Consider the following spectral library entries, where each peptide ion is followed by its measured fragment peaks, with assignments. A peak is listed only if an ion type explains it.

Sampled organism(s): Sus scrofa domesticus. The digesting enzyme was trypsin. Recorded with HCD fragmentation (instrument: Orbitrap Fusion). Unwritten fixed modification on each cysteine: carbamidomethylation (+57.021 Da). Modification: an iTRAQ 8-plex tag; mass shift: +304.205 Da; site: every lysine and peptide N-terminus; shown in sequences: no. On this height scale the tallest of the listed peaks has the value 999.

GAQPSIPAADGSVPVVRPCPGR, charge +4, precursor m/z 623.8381
141.103: 292 int PA-CO | 157.097: 89 int PS-CO | 167.082: 230 int PS-H2O
169.097: 330 int PA | 169.133: 53 int VP-CO | 175.119: 140 y1
185.093: 77 int PS | 197.129: 50 int VP | 240.135: 109 int PAA
312.166: 40 y3-NH3 | 329.193: 53 y3 | 331.125: 40 int ADGS
355.161: 135 int PAAD | 362.229: 265 b1 | 405.271: 114 a2
412.185: 43 int PAADG | 433.266: 477 b2 | 499.214: 48 int PAADGS
510.776: 93 y9-NH3^2+ | 519.289: 216 y9^2+ | 533.331: 138 a3
545.619: 37 y16^3+ | 561.325: 999 b3 | 568.821: 60 y10^2+
586.276: 159 y5 | 612.341: 58 y11^2+ | 640.849: 920 y12^2+
698.363: 260 y13^2+ | 717.417: 68 a5 | 725.369: 64 y14-NH3^2+
727.400: 428 b5-H2O | 733.881: 469 y14^2+ | 745.411: 312 b5
769.400: 433 y15^2+ | 808.922: 39 y16-H2O^2+ | 809.416: 60 y16-NH3^2+
817.927: 856 y16^2+ | 824.421: 66 y7-NH3 | 830.502: 130 a6
840.485: 70 b6-H2O | 858.496: 136 b6 | 1020.542: 300 y9-NH3
1037.563: 68 y9
Posterior probability: 99%

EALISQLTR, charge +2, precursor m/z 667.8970
158.093: 204 y1-NH3 | 175.119: 999 y1 | 259.140: 289 y2-NH3
276.167: 153 y2 | 406.257: 228 a1 | 434.251: 917 b1
505.288: 455 b2 | 517.304: 100 y4 | 590.379: 106 a3
604.343: 356 y5 | 618.373: 554 b3 | 658.904: 188 precursor-H2O^2+
717.426: 325 y6 | 731.457: 234 b4 | 830.511: 294 y7
901.548: 875 y8 | 946.549: 141 b6
Posterior probability: 99%

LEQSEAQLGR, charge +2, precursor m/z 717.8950
158.093: 176 y1-NH3 | 175.119: 507 y1 | 200.102: 102 int AQ
215.114: 135 y2-NH3 | 232.140: 171 y2 | 328.198: 137 y3-NH3
345.224: 166 y3 | 390.298: 194 a1 | 418.292: 731 b1
473.285: 98 y4 | 544.321: 576 y5 | 547.336: 354 b2
675.397: 199 b3 | 709.387: 114 precursor-NH3^2+ | 760.396: 400 y7
762.428: 102 b4 | 870.444: 110 y8-H2O | 871.431: 235 y8-NH3
888.453: 578 y8 | 891.467: 219 b5 | 962.502: 205 b6
999.488: 164 y9-H2O | 1017.497: 999 y9 | 1090.558: 182 b7
Posterior probability: 99%

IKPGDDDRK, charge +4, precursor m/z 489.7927
270.109: 96 int PGD | 304.211: 542 y2^2+ | 361.725: 999 y3^2+
385.136: 155 int PGDD | 390.297: 122 a1 | 418.293: 520 b1
419.239: 245 y4^2+ | 425.798: 331 b2^2+ | 451.314: 276 y1
513.628: 96 y8^3+ | 553.789: 444 y7^2+ | 560.348: 91 b5^2+
607.415: 64 y2 | 617.856: 152 b6^2+ | 722.444: 63 y3
1106.568: 158 y7
Posterior probability: 99%

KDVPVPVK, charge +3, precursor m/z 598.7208
169.134: 133 int VP-CO | 197.129: 59 int VP | 305.208: 98 tag ion
324.221: 60 y3^2+ | 369.255: 109 b1^2+ | 426.769: 999 b2^2+
451.314: 286 y1 | 476.303: 305 b3^2+ | 524.830: 117 b4^2+
550.384: 61 y2 | 574.365: 83 b5^2+ | 647.436: 387 y3
843.555: 97 y5 | 852.533: 96 b2 | 951.600: 46 b3
1147.726: 24 b5
Posterior probability: 99%